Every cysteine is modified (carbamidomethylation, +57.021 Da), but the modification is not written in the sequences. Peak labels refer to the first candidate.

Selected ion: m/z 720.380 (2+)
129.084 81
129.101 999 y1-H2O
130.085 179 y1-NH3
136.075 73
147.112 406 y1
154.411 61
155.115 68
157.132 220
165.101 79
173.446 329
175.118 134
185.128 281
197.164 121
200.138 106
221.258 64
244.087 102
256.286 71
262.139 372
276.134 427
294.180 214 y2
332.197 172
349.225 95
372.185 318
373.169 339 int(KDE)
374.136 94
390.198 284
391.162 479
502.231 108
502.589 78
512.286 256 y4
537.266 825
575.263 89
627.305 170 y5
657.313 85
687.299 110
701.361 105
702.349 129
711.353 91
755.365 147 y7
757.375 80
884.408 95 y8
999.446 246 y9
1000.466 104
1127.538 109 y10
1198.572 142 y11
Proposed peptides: {"KIAKDEGAN(+0.98)AFFK": "confident, 98%"}
Molecular formula: C66H102N16O20
Theoretical neutral mass: 1438.7456 Da
Share of listed intensity explained: 36%
Protein match: ADP/ATP translocase 1 (Slc25a4, P48962)
Taxon: Mus musculus

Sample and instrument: This one is from Mus musculus. The study tests whether a peripheral nerve crush injury triggers dystonia-like movement in mice carrying the DYT-TOR1A knock-in mutation, compared with wild-type mice. Cortex, striatum and cerebellum from injured and naive animals were profiled by proteomics as part of a multi-omic analysis. Conditions of this sample: material: cerebral cortex; treatment: naive (no nerve injury); fraction: 5. Digestion was done with trypsin. Measured on Orbitrap Fusion (HCD).